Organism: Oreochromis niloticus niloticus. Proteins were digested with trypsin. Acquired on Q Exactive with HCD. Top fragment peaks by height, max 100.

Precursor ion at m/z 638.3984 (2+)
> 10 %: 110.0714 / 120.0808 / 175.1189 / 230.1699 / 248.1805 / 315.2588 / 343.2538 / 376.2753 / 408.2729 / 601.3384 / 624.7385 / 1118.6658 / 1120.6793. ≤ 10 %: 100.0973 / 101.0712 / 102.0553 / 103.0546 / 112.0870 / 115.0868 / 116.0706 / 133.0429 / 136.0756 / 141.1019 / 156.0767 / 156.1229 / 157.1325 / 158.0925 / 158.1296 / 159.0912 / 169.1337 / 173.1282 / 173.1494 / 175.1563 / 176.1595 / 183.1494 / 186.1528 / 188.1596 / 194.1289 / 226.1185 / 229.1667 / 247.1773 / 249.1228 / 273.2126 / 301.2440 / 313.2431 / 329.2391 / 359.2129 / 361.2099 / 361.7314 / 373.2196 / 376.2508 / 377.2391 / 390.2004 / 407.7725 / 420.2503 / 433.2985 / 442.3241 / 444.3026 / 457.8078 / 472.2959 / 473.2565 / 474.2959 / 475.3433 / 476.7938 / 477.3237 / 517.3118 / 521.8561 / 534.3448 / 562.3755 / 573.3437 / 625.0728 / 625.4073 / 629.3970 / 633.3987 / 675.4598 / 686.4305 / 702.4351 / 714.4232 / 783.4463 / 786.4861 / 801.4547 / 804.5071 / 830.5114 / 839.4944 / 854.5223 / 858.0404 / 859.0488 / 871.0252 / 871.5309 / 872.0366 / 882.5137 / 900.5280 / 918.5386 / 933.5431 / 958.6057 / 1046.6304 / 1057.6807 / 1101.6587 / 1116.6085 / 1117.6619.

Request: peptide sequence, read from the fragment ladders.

The precursor sits at m/z 638.3984 with charge 2+, so the neutral mass is 1274.782 Da.

In the y series, reading runs from the C-terminus and begins at water plus a proton (19.018):
y1 376.2753: +357.2575 = K(+229.16)
y2 475.3433: +99.0680 = V
y3 562.3755: +87.0322 = S
y4 675.4598: +113.0843 = L/I
y5 804.5071: +129.0473 = E
y6 933.5431: +129.0360 = E
What is left from the last y ion to MH+: 342.25 = L/I with the terminal +229.16

b ladder as read from the N-terminus, with a proton (1.007) as the base:
b1 343.2538: +342.2465 = L/I with the terminal +229.16
b2 472.2959: +129.0421 = E
b3 601.3384: +129.0425 = E
b4 714.4232: +113.0848 = L/I
b5 801.4547: +87.0315 = S
b6 900.5280: +99.0733 = V
End of the b ladder to MH+ - H2O: 357.25 = K(+229.16)

[TMT6plex]-LEELSVK[TMT6plex] matches; calculated mass 1274.785 Da. The steps do not tell L from I, so the letters chosen there are not shown by the ladders.

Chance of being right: 0.99
Fragment annotation:
  376.2753 y1
  475.3433 y2
  562.3755 y3
  675.4598 y4
  804.5071 y5
  933.5431 y6
  343.2538 b1
  472.2959 b2
  601.3384 b3
  714.4232 b4
  801.4547 b5
  900.5280 b6
  786.4861 y5-H2O
  783.4463 b5-H2O
  882.5137 b6-H2O
  315.2588 a1
  444.3026 a2
  573.3437 a3
  686.4305 a4
  629.3970 parent-H2O++
  102.0553 E immonium
  230.1699 intact tag